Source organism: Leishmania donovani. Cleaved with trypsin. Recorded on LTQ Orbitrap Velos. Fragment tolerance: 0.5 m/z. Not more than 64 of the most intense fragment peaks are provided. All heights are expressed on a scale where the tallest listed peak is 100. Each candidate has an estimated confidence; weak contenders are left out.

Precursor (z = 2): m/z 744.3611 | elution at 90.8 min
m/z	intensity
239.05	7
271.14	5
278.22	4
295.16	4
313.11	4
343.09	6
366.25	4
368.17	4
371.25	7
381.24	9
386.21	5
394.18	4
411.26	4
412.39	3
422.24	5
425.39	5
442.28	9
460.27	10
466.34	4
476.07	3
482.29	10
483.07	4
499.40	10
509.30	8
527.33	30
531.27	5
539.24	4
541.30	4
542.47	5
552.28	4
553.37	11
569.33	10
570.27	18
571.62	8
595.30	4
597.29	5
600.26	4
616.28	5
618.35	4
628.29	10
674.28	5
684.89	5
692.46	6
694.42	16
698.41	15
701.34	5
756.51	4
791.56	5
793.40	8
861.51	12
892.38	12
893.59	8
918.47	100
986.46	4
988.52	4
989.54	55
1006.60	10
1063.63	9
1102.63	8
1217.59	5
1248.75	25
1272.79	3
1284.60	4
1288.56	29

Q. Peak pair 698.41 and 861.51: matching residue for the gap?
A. The spacing of 163.10 matches tyrosine (Y), whose residue mass is 163.06.

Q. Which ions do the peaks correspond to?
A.
271.14  b3
368.17  b4-H2O
381.24  y3
386.21  b4
482.29  y4 or b5-NH3
499.40  b5
542.47  a6
553.37  b6-NH3
569.33  y5
570.27  b6
698.41  y6
861.51  y7
918.47  y8
988.52  b10-H2O
989.54  y9
1006.60  b10
1102.63  y10
1217.59  y11
1288.56  y12

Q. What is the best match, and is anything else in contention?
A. AQADLAGYESTYAK (99%)

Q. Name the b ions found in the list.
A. b3, b4, b5, b6 and b10.

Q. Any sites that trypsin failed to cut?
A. It has none.

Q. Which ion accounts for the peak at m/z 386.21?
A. m/z: 386.21 | Ion: b4 | Description: the first 4 residues (AQAD), charge 1+